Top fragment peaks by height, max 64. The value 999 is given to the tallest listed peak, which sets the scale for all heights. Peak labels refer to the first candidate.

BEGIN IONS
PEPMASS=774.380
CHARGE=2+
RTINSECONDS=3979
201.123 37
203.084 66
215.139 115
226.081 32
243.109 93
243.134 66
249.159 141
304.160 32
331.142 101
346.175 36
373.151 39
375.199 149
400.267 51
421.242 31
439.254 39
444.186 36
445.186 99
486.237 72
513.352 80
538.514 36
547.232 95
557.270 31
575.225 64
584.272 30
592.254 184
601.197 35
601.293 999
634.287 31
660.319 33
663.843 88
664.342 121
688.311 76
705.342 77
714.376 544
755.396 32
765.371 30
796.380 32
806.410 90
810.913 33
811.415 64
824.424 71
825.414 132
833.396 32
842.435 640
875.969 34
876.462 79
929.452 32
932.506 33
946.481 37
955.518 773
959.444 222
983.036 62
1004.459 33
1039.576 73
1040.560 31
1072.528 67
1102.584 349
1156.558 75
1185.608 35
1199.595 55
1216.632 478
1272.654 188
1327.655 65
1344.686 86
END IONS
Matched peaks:
* 203.084 = b2
* 243.109 = int. QN
* 304.160 = y2
* 331.142 = b3
* 375.199 = y3
* 445.186 = b4
* 575.225 = b5-NH3
* 592.254 = b5
* 601.293 = y5
* 663.843 = y11-H2O++
* 664.342 = y11-H2O++ M+1
* 688.311 = b6-NH3
* 705.342 = b6
* 714.376 = y6
* 765.371 = p-NH3++
* 824.424 = y7-H2O
* 825.414 = y7-NH3
* 833.396 = b7
* 842.435 = y7
* 929.452 = b8-NH3
* 946.481 = b8
* 955.518 = y8
* 1102.584 = y9
* 1199.595 = y10-NH3
* 1216.632 = y10
* 1327.655 = y11-NH3
* 1344.686 = y11
Candidates, best first:
#1 AMQNFLQLPEAER selected as M+1, 90%
Modified residues: none
Calculated mass: 1545.7610 Da
Matched intensity: 71%
Bonds covered: 9 of 12
Protein's organism: Homo sapiens
Observed mass: 1546.745 Da (M+1 peak)

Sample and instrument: Organism(s): Homo sapiens. The sample: material: exosomes (extracellular vesicles) from AML blasts; clinical group: acute myeloid leukemia; method: LC-MS/MS, Q Exactive. Cleaved with trypsin. Tandem mass spectra were obtained by HCD.